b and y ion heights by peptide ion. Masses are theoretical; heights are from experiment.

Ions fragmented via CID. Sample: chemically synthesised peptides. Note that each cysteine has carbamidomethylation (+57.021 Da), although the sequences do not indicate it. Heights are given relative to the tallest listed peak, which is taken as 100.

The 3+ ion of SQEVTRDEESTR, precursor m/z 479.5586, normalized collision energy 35
(175.119, 1) [y1]
(182.103, 1) [y3^2]
(216.098, 22) [b2]
(246.624, 1) [y4^2]
(276.167, 1) [y2]
(311.146, 1) [y5^2]
(345.140, 8) [b3]
(351.182, 1) [b6^2]
(363.199, 6) [y3]
(368.659, 1) [y6^2]
(408.696, 4) [b7^2]
(444.209, 7) [b4]
(446.710, 3) [y7^2]
(473.217, 8) [b8^2]
(492.241, 6) [y4]
(497.233, 16) [y8^2]
(537.739, 4) [b9^2]
(545.257, 1) [b5]
(546.768, 24) [y9^2]
(581.255, 1) [b10^2]
(611.289, 100) [y10^2]
(621.284, 2) [y5]
(675.318, 1) [y11^2]
(701.358, 1) [b6]
(736.311, 3) [y6]
(816.385, 1) [b7]
(945.427, 1) [b8]

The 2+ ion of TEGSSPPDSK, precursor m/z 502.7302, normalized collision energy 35
(147.113, 1) [y1]
(231.098, 36) [b2]
(234.145, 9) [y2]
(272.142, 1) [y5^2]
(288.119, 5) [b3]
(359.174, 2) [y7^2]
(375.151, 7) [b4]
(387.685, 2) [y8^2]
(446.225, 5) [y4]
(452.206, 3) [y9^2]
(462.183, 9) [b5]
(543.277, 32) [y5]
(559.236, 1) [b6]
(630.309, 22) [y6]
(656.289, 2) [b7]
(717.341, 5) [y7]
(771.316, 10) [b8]
(774.363, 100) [y8]
(858.348, 2) [b9]
(903.405, 1) [y9]

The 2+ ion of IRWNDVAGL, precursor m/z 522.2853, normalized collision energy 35
(189.123, 39) [y2]
(260.160, 32) [y3]
(270.192, 5) [b2]
(343.174, 1) [b5^2]
(359.229, 7) [y4]
(392.709, 4) [b6^2]
(428.227, 13) [b7^2]
(456.738, 50) [b8^2]
(465.743, 2) [y8^2]
(474.256, 3) [y5]
(570.315, 5) [b4]
(588.299, 1) [y6]
(685.342, 10) [b5]
(774.378, 8) [y7]
(784.410, 72) [b6]
(855.447, 100) [b7]
(912.469, 29) [b8]
(930.479, 2) [y8]